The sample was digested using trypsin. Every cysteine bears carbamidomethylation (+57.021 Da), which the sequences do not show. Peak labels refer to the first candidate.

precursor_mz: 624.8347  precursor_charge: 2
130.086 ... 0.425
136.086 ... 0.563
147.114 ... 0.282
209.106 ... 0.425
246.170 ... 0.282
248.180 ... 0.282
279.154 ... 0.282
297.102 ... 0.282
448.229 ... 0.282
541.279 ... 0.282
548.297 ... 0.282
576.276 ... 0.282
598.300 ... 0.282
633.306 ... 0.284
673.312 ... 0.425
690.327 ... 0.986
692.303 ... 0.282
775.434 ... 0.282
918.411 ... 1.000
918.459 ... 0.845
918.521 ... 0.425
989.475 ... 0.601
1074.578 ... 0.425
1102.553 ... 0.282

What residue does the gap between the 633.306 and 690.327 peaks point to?
Observed 57.021, residue mass 57.021, matched to glycine (G).

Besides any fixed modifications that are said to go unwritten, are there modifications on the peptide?
The answer is no.

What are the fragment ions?
y1-NH3 = 130.086; y1 = 147.114; b3 = 448.229; b5 = 633.306; b6-NH3 = 673.312; b6 = 690.327; b9 = 989.475; b10 = 1102.553

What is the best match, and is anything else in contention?
RYQQGGIDALK
Match confidence: firm

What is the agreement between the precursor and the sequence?
The calculated value is m/z 624.8384, and the resulting error is -5.9 ppm.

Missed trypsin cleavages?
Yes, 1: after R1.

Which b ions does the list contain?
b3, b5, b6, b9 and b10.